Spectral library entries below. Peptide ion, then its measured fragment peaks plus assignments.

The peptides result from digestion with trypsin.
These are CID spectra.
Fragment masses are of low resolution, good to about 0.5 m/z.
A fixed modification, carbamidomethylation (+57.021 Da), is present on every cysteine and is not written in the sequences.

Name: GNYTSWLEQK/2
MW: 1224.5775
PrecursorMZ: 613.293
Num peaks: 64
243.17 12
257.22 6 y2-H2O
258.22 10 y2-NH3
275.22 11 y2
290.19 8
318.21 6 b3-NH3
326.24 7
335.25 14 b3
344.26 82
371.33 22
386.32 24 y3-H2O
387.29 6
391.23 12
401.23 6
404.28 28 y3
418.27 6 b4-H2O
419.28 10 b4-NH3
425.25 22
436.22 16 b4
443.24 47
460.14 5
470.07 9
488.18 14
517.27 5 y4
518.63 19
519.26 8
523.25 6 b5
527.72 28 y8²⁺
528.34 11
656.20 8
657.37 6
673.48 5
674.27 11
691.38 6 b6-H2O
692.32 10 b6-NH3
703.38 55 y5
704.42 16 y5 M+1
709.13 9
716.65 5
765.00 6
765.63 14
772.38 6 y6-H2O
773.47 7 y6-NH3
781.08 8
787.42 9
790.45 100 y6
791.45 24 y6 M+1
804.56 10
805.42 21 b7-NH3
806.39 7 b7-NH3 M+1
807.57 6
822.40 13 b7
833.59 5
873.57 7 y7-H2O
891.45 80 y7
892.46 24 y7 M+1
916.40 6
933.45 5 b8-H2O
934.43 9 b8-NH3
951.50 6 b8
1054.54 26 y8
1055.51 8 y8 M+1
1079.55 8 b9
1080.58 5 b9 M+1
Est. probability: 99%

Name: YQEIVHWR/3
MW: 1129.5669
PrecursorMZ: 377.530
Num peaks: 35
119.12 1
136.05 11 imm(Y)
147.04 7
175.11 1
181.09 5 y2²⁺
185.16 1
213.16 2
215.15 2
227.27 1
240.19 1
243.17 1
249.75 7 y3²⁺
292.19 7 b2
299.30 5 y4²⁺
411.28 21 y6-H2O²⁺
411.94 14
420.27 24 y6²⁺
420.88 15
443.31 1
461.24 1
466.10 1
466.96 2
475.85 100
476.80 5
480.02 3
484.43 15 y7²⁺
485.35 3
486.38 1
498.25 8 y3
499.30 4
534.24 1
542.26 4
590.28 1
597.34 4 y4
598.34 1 y4 M+1
Est. probability: 99%